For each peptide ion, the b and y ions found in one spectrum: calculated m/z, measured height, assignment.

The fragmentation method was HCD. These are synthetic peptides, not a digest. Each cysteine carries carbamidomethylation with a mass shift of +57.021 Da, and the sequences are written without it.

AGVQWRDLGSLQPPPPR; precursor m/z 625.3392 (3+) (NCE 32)
175.119   2% <y1>
228.134   5% <b3>
233.642   9% <y4²⁺>
272.172   2% <y2>
282.169   26% <y5²⁺>
369.224   10% <y3>
466.277   23% <y4>
535.773   3% <b10²⁺>
563.330   100% <y5>
691.389   8% <y6>
759.912   3% <y13²⁺>
813.400   4% <b7>
823.942   2% <y14²⁺>
926.484   4% <b8>
983.506   5% <b9>
1070.538   14% <b10>
1183.622   11% <b11>
1311.680   8% <b12>

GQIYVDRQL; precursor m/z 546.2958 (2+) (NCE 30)
132.102   1% <y1>
186.087   96% <b2>
299.171   22% <b3>
397.214   1% <y6²⁺>
416.262   9% <y3>
453.756   3% <y7²⁺>
462.235   3% <b4>
531.289   25% <y4>
630.357   45% <y5>
793.420   100% <y6>
832.431   2% <b7>
906.504   51% <y7>
960.490   1% <b8>

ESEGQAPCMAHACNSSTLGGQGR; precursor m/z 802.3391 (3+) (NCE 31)
175.119   4% <y1>
217.082   15% <b2>
232.140   3% <y2>
346.124   3% <b3>
417.220   4% <y4>
474.242   18% <y5>
531.205   4% <b5>
587.326   8% <y6>
672.807   14% <y13²⁺>
688.374   7% <y7>
708.326   4% <y14²⁺>
773.846   7% <y15²⁺>
775.406   7% <y8>
853.861   11% <y16²⁺>
862.438   7% <y9>
902.388   100% <y17²⁺>
937.906   35% <y18²⁺>
976.481   10% <y10>
1030.446   15% <y20²⁺>
1094.968   3% <y21²⁺>
1136.511   17% <y11>
1138.484   1% <y22²⁺>
1207.548   24% <y12>
1344.607   15% <y13>
1415.644   10% <y14>
1546.685   1% <y15>

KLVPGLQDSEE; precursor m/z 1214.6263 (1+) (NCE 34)
341.255   5% <b3>
438.307   2% <b4>
479.162   1% <y4>
495.329   2% <b5>
607.221   5% <y5>
608.413   9% <b6>
720.305   1% <y6>
736.472   5% <b7>
851.499   6% <b8>
874.379   100% <y8>
938.531   2% <b9>
973.447   10% <y9>
1067.573   3% <b10>

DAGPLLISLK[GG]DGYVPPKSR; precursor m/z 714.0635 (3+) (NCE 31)
175.119   6% <y1>
187.071   13% <b2>
244.093   8% <b3>
262.151   2% <y2>
292.679   25% <y5²⁺>
341.146   6% <b4>
342.214   4% <y6²⁺>
454.230   9% <b5>
487.299   11% <y4>
567.314   13% <b6>
584.352   100% <y5>
630.838   7% <y10²⁺>
680.398   3% <b7>
683.420   14% <y6>
687.380   9% <y11²⁺>
729.385   3% <b13²⁺>
730.896   36% <y12²⁺>
787.438   39% <y13²⁺>
843.981   22% <y14²⁺>
900.523   7% <y15²⁺>
903.505   14% <y8>
949.049   12% <y16²⁺>
977.560   9% <y17²⁺>
1018.532   13% <y9>
1260.670   3% <y10>
1460.786   2% <y12>

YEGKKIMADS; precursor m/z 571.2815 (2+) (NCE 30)
106.050   18% <y1>
221.077   29% <y2>
292.114   12% <y3>
293.113   67% <b2>
350.135   7% <b3>
423.154   9% <y4>
425.229   34% <y8²⁺>
425.728   15% <b7²⁺>
461.247   12% <b8²⁺>
478.230   5% <b4>
489.750   26% <y9²⁺>
518.760   100% <b9²⁺>
536.238   4% <y5>
606.325   6% <b5>
664.333   16% <y6>
719.409   14% <b6>
792.428   4% <y7>
849.450   81% <y8>
850.449   52% <b7>
921.486   15% <b8>
978.492   12% <y9>
1036.513   7% <b9>

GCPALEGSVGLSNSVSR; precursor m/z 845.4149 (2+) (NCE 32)
175.119   12% <y1>
218.059   27% <b2>
262.151   9% <y2>
315.112   5% <b3>
361.219   4% <y3>
386.149   31% <b4>
448.251   3% <y4>
499.233   21% <b5>
562.294   9% <y5>
649.326   30% <y6>
736.889   35% <y15²⁺>
762.410   12% <y7>
819.432   75% <y8>
918.500   27% <y9>
1005.532   23% <y10>
1041.503   10% <b11>
1062.554   100% <y11>
1191.596   82% <y12>
1375.718   11% <y14>
1472.770   26% <y15>

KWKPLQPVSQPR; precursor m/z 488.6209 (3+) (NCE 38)
158.094   3% <b2²⁺>
175.119   13% <y1>
272.172   12% <y2>
315.182   8% <b2>
327.210   3% <b5²⁺>
342.195   6% <y6²⁺>
400.230   3% <y3>
443.277   3% <b3>
487.262   48% <y4>
511.293   1% <y9²⁺>
575.341   1% <y10²⁺>
586.331   21% <y5>
683.383   100% <y6>
781.472   2% <b6>
811.442   4% <y7>
924.526   2% <y8>
1021.579   11% <y9>

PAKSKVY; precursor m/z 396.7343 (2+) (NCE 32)
169.097   39% <b2>
182.081   100% <y1>
256.663   14% <b5²⁺>
281.150   19% <y2>
297.192   74% <b3>
306.197   56% <b6²⁺>
312.689   3% <y5²⁺>
348.208   14% <y6²⁺>
384.224   19% <b4>
409.245   20% <y3>
512.319   27% <b5>
611.388   22% <b6>
624.372   55% <y5>
695.409   57% <y6>

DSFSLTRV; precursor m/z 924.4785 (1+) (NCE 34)
118.086   2% <y1>
203.066   7% <b2>
274.187   7% <y2>
350.135   14% <b3>
375.235   6% <y3>
437.167   28% <b4>
488.319   5% <y4>
550.251   4% <b5>
575.351   4% <y5>
651.298   6% <b6>
722.420   4% <y6>
807.400   20% <b7>
809.452   100% <y7>

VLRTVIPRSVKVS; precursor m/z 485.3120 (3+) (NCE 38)
106.050   12% <y1>
205.118   5% <y2>
213.160   2% <b2>
369.261   3% <b3>
468.311   8% <b8²⁺>
470.309   5% <b4>
511.827   9% <b9²⁺>
561.361   10% <b10²⁺>
569.377   19% <b5>
625.409   100% <b11²⁺>
674.943   2% <b12²⁺>
682.461   8% <b6>
772.468   3% <y7>

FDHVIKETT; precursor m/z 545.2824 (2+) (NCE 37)
120.066   30% <y1>
221.113   31% <y2>
263.103   6% <b2>
345.705   8% <y6²⁺>
350.156   2% <y3>
370.708   1% <b6²⁺>
400.162   100% <b3>
414.235   25% <y7²⁺>
435.229   6% <b7²⁺>
471.748   12% <y8²⁺>
478.251   23% <y4>
485.753   5% <b8²⁺>
499.230   56% <b4>
591.335   20% <y5>
612.314   24% <b5>
690.403   11% <y6>
740.409   2% <b6>
827.462   3% <y7>
869.452   6% <b7>
942.489   1% <y8>

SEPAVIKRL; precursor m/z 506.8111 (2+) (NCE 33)
132.102   13% <y1>
217.082   14% <b2>
288.203   2% <y2>
314.135   1% <b3>
314.729   4% <y5²⁺>
350.247   7% <y6²⁺>
385.172   1% <b4>
398.774   100% <y7²⁺>
416.298   8% <y3>
529.382   17% <y4>
628.450   21% <y5>
699.488   16% <y6>
796.540   34% <y7>